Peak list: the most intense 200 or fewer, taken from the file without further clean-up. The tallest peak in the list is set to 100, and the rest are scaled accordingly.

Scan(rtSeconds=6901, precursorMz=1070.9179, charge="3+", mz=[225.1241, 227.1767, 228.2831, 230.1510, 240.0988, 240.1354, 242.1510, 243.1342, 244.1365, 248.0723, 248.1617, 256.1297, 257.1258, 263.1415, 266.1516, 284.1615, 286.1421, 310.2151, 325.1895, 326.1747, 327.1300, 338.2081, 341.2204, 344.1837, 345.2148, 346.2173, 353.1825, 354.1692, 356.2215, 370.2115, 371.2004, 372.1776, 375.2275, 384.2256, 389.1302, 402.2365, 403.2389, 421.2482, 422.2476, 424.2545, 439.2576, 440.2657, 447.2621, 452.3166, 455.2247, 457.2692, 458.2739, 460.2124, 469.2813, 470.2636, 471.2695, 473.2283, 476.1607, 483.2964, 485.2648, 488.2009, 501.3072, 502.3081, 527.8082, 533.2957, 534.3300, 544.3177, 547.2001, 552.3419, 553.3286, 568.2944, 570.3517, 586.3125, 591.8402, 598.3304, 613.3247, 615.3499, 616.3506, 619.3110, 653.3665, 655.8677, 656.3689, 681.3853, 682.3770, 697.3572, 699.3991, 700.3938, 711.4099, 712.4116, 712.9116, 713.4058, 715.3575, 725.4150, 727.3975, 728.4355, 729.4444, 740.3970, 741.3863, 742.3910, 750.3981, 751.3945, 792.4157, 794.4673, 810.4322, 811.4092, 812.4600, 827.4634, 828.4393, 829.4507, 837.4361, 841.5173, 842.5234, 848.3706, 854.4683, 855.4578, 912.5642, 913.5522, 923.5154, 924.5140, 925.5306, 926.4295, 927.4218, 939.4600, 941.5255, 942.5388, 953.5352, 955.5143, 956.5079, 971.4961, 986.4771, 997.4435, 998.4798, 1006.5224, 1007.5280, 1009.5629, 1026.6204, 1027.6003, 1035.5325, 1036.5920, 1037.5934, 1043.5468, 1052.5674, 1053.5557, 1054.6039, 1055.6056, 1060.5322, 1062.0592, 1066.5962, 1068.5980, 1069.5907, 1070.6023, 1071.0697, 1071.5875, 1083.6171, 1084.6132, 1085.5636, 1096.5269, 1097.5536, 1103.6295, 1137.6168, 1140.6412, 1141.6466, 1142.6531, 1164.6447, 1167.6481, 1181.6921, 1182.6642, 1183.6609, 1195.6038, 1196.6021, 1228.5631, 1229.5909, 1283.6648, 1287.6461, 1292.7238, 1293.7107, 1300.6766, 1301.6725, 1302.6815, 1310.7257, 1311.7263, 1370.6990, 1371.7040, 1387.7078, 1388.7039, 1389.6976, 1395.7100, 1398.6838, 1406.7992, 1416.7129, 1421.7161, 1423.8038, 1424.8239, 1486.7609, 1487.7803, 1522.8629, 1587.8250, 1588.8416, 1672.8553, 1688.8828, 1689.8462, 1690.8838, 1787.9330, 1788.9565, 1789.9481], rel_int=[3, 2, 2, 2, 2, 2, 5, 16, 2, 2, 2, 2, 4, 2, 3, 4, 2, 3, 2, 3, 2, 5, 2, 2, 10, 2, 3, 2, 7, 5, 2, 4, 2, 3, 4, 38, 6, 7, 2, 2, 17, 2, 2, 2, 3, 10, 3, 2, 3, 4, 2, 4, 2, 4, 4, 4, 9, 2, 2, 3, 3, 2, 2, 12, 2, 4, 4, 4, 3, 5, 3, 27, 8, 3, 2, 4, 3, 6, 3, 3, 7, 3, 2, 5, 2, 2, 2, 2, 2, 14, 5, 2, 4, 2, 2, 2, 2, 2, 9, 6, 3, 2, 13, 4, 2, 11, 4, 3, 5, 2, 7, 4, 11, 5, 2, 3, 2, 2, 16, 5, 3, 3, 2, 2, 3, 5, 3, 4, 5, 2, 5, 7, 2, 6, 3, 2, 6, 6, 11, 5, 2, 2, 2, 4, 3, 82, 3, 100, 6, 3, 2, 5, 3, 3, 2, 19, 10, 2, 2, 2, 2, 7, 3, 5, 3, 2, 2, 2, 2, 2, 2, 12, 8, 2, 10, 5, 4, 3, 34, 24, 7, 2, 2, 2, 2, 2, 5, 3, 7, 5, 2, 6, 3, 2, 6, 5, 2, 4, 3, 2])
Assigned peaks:
248.1617	y2+
345.2148	y3+
402.2365	y4+
501.3072	y5+
615.3499	y6+
728.4355	y7+
841.5173	y8+
912.5642	y9+
1083.6171	y11+
1140.6412	y12+
1300.6766	y13+
1387.7078	y14+
1486.7609	y15+
1587.8250	y16+
1688.8828	y17+
1787.9330	y18+
243.1342	b2+
356.2215	b3+
457.2692	b4+
570.3517	b5+
699.3991	b6+
828.4393	b7+
941.5255	b8+
1054.6039	b9+
1182.6642	b10+
1310.7257	b11+
1423.8038	b12+
1522.8629	b13+
230.1510	y2-H2O+
384.2256	y4-H2O+
483.2964	y5-H2O+
242.1510	y5-H2O++
598.3304	y6-NH3+
711.4099	y7-NH3+
1009.5629	y10-NH3+
1066.5962	y11-NH3+
1283.6648	y13-NH3+
1370.6990	y14-NH3+
1006.5224	y20-NH3++
225.1241	b2-H2O+
338.2081	b3-H2O+
439.2576	b4-H2O+
552.3419	b5-H2O+
681.3853	b6-H2O+
810.4322	b7-H2O+
923.5154	b8-H2O+
1036.5920	b9-H2O+
1164.6447	b10-H2O+
1292.7238	b11-H2O+
1293.7107	b11-NH3+
1406.7992	b12-NH3+
1026.6204	a9+
227.1767	int. IL
248.0723	int. SC(cam)
256.1297	int. GPT
257.1258	int. QQ
326.1747	int. TIE-H2O
341.2204	int. QIV
344.1837	int. TIE
354.1692	int. IEE-H2O
370.2115	int. LQQ
372.1776	int. IEE
469.2813	int. QQIV
473.2283	int. TIEE
485.2648	int. IEEL
244.1365	b2+ isotope
346.2173	y3+ isotope
403.2389	y4+ isotope
458.2739	b4+ isotope
502.3081	y5+ isotope
616.3506	y6+ isotope
729.4444	y7+ isotope
842.5234	y8+ isotope
924.5140	b8-H2O+ isotope
1037.5934	b9-H2O+ isotope
1055.6056	b9+ isotope
1084.6132	y11+ isotope
1141.6466	y12+ isotope
1142.6531	y12+ 2nd isotope
1183.6609	b10+ isotope
1301.6725	y13+ isotope
1302.6815	y13+ 2nd isotope
1311.7263	b11+ isotope
1371.7040	y14-NH3+ isotope
1388.7039	y14+ isotope
1389.6976	y14+ 2nd isotope
1588.8416	y16+ isotope
First choice: EILTIEELLQQIVTTVSC(cam)GGNALINVGPTK
Probability: 99%
Modified residues: carbamidomethylation on C18
Elemental formula: C140H240N36O47S
Mass error: +3.2 ppm
Share of listed intensity explained: 54%
Protein: Putative alpha-L-fucosidase (BmFucA, A0A8D5Y487)
Species: Bombyx mori
Residues the ladder does not order: E1-I2, G20-N21, T29-K30

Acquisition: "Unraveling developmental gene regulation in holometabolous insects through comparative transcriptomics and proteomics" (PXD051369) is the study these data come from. This sample is of Bombyx mori origin. Cryo-milled whole animals lysed in LDS/DTT, short NuPAGE gel run, in-gel trypsin digestion, C18 StageTips; 50 cm C18 nanoLC, Orbitrap Exploris 480, positive mode, top-20 DDA; MaxQuant LFQ. Experimental condition: material: whole animal; time: pupa, day 3 post-pupation; stage: pupa. Peptides were generated by digestion with trypsin. Spectra were recorded on Orbitrap Exploris 480 using HCD fragmentation.